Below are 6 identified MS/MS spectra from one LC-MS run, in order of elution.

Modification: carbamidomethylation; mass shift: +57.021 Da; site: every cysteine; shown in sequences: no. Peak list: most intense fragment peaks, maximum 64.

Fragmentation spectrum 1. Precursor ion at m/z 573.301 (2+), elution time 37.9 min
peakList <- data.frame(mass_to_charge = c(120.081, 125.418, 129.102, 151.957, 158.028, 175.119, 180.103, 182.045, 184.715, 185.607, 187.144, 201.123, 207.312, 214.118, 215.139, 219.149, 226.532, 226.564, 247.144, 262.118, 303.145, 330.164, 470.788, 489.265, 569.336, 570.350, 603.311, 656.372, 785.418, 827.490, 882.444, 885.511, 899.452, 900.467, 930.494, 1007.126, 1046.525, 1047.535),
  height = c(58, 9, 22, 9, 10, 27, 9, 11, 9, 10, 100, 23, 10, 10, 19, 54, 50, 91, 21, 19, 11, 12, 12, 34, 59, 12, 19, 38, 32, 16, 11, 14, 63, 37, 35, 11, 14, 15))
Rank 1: VFNESPISPR (99%)
Peak annotations: 175.119 [y1+]; 569.336 [y5+]; 656.372 [y6+]; 785.418 [y7+]; 899.452 [y8+]; 1046.525 [y9+]; 247.144 [b2+]; 882.444 [y8-NH3+]; 219.149 [a2+]; 120.081 [immonium F]; 1047.535 [y9+ isotope]
Probable second peptide in the scan: TIDVINPSTGK [z=2] - 215.139 [b2+]; 330.164 [b3+]; 489.265 [y5+]; 603.311 [y6+]; 930.494 [y9+]

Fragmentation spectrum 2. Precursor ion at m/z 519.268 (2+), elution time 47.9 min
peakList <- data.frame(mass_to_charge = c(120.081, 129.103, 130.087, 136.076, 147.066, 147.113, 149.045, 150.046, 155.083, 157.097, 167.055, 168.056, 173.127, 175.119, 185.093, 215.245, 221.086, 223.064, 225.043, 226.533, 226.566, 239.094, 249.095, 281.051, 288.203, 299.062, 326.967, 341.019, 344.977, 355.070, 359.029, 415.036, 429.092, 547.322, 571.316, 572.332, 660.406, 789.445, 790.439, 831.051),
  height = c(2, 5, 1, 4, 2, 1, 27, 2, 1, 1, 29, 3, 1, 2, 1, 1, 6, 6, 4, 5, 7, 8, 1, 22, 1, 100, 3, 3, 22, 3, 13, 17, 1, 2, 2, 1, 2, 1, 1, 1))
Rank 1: TM[Oxidation]ELTLTGR (90%)
Peak annotations: 175.119 [y1+]; 547.322 [y5+]; 660.406 [y6+]; 789.445 [y7+]; 249.095 [b2+]; 185.093 [b2-CH4SO+]

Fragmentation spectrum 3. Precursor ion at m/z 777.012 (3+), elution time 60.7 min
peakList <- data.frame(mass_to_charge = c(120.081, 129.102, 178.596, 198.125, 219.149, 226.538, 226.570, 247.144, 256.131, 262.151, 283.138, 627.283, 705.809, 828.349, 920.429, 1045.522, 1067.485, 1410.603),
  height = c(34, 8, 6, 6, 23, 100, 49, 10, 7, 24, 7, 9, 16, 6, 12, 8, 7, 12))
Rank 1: FVNSVQEDPDMFGHVSYDSR (90%)
Peak annotations: 262.151 [y2+]; 627.283 [y5+]; 920.429 [y8+]; 1067.485 [y9+]; 1410.603 [y12+]; 705.809 [y12++]; 247.144 [b2+]; 219.149 [a2+]; 120.081 [immonium F]

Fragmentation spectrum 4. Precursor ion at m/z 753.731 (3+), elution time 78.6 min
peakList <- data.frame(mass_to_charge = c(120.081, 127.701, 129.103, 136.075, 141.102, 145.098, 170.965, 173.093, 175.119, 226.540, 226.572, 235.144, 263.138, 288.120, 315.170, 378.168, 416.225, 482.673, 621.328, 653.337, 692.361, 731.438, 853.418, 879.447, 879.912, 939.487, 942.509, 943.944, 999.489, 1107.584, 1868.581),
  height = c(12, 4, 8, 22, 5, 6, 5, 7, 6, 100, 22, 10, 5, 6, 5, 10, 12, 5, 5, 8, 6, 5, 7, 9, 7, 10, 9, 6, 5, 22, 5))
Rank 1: TAAAVYFEVVTPAGQPLQPGSR (90%)
Peak annotations: 175.119 [y1+]; 416.225 [y4+]; 939.487 [y9+]; 1107.584 [y11+]; 173.093 [b2+]; 315.170 [b4+]; 853.418 [b8+]; 145.098 [a2+]; 120.081 [immonium F]; 136.075 [immonium Y]

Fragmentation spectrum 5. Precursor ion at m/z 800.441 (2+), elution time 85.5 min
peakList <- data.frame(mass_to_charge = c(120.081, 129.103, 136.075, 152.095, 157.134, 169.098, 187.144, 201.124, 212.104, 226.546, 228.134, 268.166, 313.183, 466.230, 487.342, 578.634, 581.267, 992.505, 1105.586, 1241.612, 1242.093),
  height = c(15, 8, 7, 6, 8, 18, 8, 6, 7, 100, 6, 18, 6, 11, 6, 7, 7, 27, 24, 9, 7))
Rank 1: INPAVLGGVVVDFGDK (90%)
Peak annotations: 466.230 [y4+]; 581.267 [y5+]; 992.505 [y10+]; 1105.586 [y11+]; 228.134 [b2+]; 129.103 [y1-H2O+]; 268.166 [PAV internal]; 120.081 [immonium F]

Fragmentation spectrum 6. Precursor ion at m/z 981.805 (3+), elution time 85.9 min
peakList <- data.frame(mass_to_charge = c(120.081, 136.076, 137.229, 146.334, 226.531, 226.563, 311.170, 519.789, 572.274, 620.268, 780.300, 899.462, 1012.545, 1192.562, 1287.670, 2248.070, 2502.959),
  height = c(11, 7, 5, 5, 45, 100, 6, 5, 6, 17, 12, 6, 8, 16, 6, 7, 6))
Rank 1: RNDSVIVDLFQGQYQSTLVCPECSK (90%)
Peak annotations: 620.268 [y5+]; 780.300 [y6+]; 572.274 [b5+]; 899.462 [b8+]; 1012.545 [b9+]; 1287.670 [b11+]; 120.081 [immonium F]; 136.076 [immonium Y]

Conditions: Species of origin: Fomitopsis pinicola. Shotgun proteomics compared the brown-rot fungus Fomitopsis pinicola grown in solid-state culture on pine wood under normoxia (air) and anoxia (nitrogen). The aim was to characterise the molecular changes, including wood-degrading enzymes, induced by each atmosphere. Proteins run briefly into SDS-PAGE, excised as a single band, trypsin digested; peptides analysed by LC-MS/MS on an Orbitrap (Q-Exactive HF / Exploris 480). The protein sample was treated with trypsin for digestion. Spectra from Orbitrap Exploris 480.